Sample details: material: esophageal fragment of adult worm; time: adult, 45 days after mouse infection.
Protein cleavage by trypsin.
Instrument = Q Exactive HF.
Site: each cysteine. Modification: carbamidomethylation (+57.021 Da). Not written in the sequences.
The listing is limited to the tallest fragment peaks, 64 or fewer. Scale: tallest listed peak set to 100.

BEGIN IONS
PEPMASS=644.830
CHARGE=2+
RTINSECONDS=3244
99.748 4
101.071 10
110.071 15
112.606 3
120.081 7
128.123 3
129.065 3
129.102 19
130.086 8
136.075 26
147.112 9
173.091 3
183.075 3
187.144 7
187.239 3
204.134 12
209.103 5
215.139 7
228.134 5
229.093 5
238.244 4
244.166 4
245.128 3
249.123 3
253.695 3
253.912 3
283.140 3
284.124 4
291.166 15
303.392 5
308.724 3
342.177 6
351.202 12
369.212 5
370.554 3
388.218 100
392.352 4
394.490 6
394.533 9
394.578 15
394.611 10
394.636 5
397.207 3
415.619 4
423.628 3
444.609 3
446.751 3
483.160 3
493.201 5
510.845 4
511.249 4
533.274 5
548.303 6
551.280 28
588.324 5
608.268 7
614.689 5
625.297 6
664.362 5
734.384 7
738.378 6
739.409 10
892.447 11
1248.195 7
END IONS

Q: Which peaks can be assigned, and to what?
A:
y4: 388.218
y5: 551.280
Imm-Y: 136.075
y1-18: 129.102
y3: 291.166
y2: 204.134
y8: 892.447
Imm-Q: 101.071
y1: 147.112
y1-17: 130.086
internal TL: 215.139
b6-17: 608.268
internal TL-28: 187.144
internal LNN: 342.177
b6: 625.297
b7: 738.378
y6: 664.362
internal NN: 229.093
a4: 369.212
y5-18: 533.274
internal LN: 228.134
b5: 511.249
b3: 284.124
b2: 183.075
b4: 397.207
internal AT: 173.091

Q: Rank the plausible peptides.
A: (-17.03)-QATLNNIYPSGK (confident)

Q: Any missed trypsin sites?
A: No missed cleavages.

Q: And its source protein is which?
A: LYR motif-containing protein 4 (A0A5K4EFC2), residues 88 to 99 (not unique: other genes encoding it, 1).

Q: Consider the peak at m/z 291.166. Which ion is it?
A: The m/z 291.166 peak is y3, meaning the last 3 residues (SGK), charge 1+.